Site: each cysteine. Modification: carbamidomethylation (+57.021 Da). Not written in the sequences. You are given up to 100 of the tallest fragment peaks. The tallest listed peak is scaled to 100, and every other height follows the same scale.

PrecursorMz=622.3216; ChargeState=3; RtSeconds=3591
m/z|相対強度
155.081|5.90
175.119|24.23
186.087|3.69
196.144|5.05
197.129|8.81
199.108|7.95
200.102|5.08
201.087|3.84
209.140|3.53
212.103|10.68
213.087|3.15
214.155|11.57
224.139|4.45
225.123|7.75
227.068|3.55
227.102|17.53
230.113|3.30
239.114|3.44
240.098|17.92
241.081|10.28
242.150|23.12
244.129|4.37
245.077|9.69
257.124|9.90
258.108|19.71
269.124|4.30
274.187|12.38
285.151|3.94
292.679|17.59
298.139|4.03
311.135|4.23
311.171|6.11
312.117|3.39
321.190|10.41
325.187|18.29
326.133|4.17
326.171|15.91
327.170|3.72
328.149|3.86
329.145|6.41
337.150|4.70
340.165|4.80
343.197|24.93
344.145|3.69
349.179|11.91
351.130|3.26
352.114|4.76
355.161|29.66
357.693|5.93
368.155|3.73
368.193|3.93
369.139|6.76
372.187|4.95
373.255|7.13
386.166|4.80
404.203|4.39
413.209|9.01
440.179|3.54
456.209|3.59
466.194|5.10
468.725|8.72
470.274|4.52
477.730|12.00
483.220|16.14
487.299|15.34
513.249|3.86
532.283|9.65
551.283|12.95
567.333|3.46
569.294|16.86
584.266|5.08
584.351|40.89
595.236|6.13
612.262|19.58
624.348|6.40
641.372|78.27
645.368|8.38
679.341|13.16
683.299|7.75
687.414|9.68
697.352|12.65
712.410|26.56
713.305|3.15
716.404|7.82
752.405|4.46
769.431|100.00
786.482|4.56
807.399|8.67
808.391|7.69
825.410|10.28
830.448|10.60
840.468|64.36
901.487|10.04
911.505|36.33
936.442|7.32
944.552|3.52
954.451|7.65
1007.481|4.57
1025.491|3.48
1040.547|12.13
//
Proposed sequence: QLTPEQQEAAGAGPNVVR
Conf.: 99%
Monoisotopic mass: 1863.9439 Da; Explained intensity: 78%; Bond coverage: 15 of 17; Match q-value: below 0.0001; Protein: O-acetylhomoserine aminocarboxypropyltransferase (SPO1431, Q5LTI3); Observed mass: 1863.943 Da; Residues whose order the peaks leave open: Q1-L2, P4-E5
Identified fragments: y1 +R 175.119 | y2 +V 274.187 | y3 +V 373.255 | y4 +N 487.299 | y5 +P 584.351 | y5²⁺ 292.679 | y6 +G 641.372 | y6²⁺ 321.190 | y7 +A 712.410 | y8 +G 769.431 | y9 +A 840.468 | y10 +A 911.505 | y11 +E 1040.547 | b2 +QL 242.150 | b3 +T 343.197 | b5 +PE 569.294 | b6 +Q 697.352 | b7 +Q 825.410 | b8 +E 954.451 | b9 +A 1025.491 | y4-NH3 470.274 | y6-NH3 624.348 | y8-NH3 752.405 | b2-H2O 224.139 | b2-NH3 225.123 | b3-H2O 325.187 | b3-NH3 326.171 | b5-H2O 551.283 | b6-H2O 679.341 | b7-H2O 807.399 | b8-H2O 936.442 | b9-H2O 1007.481 | a2 214.155 | internal-GP 155.081 | internal-GAG 186.087 | internal-TP 199.108 | internal-AAG 200.102 | internal-EA 201.087 | internal-PN 212.103 | internal-PE 227.102 | internal-EQ-CO 230.113 | internal-EQ-H2O 240.098 | internal-QQ 257.124 | internal-EQ 258.108 | internal-GPN 269.124 | internal-QEA-H2O 311.135 | internal-PNV 311.171 | internal-TPE 328.149 | internal-QEA 329.145 | internal-PEQ-H2O 337.150 | internal-PEQ 355.161 | internal-EQQ-H2O 368.155 | internal-GPNV 368.193 | internal-EQQ 386.166 | internal-TPEQ 456.209 | internal-PEQQ 483.220 | internal-PEQQE 612.262 | internal-PEQQEA 683.299
Further peaks fit a co-eluting peptide: EDVANALTQQR, charge 2, m/z 622.82; its peaks: b2 245.077 | b3 344.145 | y4 532.283 | y5 645.368 | y6 716.404 | y7 830.448 | y8 901.487

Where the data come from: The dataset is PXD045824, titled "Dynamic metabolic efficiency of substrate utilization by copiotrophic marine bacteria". Organisms in this study: Alteromonas macleodii and Ruegeria pomeroyi DSS-3. The sample: strain: DSS-3; material: cells; medium: glucose + acetate. Protease: trypsin. The measurements were made on Orbitrap Fusion.